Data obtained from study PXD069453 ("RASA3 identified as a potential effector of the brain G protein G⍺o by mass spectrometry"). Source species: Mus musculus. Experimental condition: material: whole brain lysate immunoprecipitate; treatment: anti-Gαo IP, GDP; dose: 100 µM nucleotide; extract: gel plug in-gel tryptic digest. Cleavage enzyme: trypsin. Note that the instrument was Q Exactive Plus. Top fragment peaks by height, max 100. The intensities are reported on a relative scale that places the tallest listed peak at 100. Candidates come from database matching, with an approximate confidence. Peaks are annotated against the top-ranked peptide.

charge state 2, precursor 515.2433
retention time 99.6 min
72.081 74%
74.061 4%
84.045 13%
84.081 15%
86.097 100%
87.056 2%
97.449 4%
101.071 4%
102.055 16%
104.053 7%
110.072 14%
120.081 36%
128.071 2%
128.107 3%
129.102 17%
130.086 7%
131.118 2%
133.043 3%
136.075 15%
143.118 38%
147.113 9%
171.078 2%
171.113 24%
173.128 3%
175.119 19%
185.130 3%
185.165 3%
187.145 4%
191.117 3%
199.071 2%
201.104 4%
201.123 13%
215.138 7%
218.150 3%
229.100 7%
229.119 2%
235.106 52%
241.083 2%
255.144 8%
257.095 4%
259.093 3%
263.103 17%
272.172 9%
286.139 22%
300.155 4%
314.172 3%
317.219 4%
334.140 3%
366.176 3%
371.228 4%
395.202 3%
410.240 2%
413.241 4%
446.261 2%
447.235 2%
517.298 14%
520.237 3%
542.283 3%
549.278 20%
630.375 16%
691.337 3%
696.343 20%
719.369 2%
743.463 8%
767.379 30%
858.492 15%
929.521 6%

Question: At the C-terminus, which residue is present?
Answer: R, arginine.

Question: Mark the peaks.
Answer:
| m/z | ion |
|---|---|
| 235.106 | a2 |
| 120.081 | imm. F |
| 767.379 | y6 |
| 696.343 | y5 |
| 549.278 | y4 |
| 175.119 | y1 |
| 263.103 | b2 |
| 136.075 | imm. Y |
| 272.172 | y2 |
| 255.144 | y2-NH3 |
| 334.140 | b3 |
| 87.056 | imm. N |

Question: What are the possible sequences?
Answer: DFAFYNPR (95%)

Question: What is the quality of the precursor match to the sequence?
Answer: Theoretical m/z = 515.2431, thus error = +0.5 ppm.